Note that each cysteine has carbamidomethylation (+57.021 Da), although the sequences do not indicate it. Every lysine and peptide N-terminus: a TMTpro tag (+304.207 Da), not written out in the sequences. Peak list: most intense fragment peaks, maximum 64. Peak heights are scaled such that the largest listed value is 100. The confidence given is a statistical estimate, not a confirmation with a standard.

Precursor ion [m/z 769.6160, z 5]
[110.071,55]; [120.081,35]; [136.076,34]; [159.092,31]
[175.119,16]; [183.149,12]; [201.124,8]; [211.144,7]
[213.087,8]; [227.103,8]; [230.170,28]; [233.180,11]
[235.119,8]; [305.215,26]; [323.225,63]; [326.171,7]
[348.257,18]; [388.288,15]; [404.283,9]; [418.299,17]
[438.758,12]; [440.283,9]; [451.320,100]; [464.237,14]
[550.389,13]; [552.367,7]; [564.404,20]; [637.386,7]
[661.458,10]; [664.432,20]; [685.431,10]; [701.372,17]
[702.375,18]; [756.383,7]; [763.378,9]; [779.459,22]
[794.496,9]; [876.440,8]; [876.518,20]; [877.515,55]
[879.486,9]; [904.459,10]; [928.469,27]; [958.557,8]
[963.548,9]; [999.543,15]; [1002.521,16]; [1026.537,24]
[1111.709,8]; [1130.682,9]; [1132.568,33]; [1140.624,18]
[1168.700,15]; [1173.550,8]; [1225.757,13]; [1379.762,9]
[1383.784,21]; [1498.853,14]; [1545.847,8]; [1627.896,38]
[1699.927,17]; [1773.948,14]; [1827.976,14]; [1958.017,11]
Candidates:
1. KLNFNSEGEAEELM(ox)VDNWRPAQPLK (prob. 85%)
2. other (prob. 15%)
PTMs: oxidation on M14
Formula: C152[13C]21H274N38[15N]6O51S
Precursor mass error: -0.3 ppm
Share of listed intensity explained: 26%
Bonds covered: 8 of 24
Protein match: Carbonic anhydrase 2 (Ca2, P27139)
Position in protein: 227-251
Taxon: Rattus norvegicus
Observed mass: 3843.044 Da
Labelled peaks:
ion	m/z
y1	451.320
b9	1627.896
imm(F)	120.081
imm(W)	159.092
cleaved tag	305.215
y2	564.404
b8	1498.853
b11	1827.976
b5	1225.757
y3	661.458
b4	1111.709

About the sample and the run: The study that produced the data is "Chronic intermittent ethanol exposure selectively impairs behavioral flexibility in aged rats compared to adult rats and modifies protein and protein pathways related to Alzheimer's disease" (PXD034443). Taxonomy: Rattus norvegicus. Sample details: material: hippocampus; time: young adult (8 weeks old at start); tmt mix: ethanol gavage and water gavage rats; fraction: 6. Digestion enzyme: trypsin. The measurements were made on Q Exactive HF.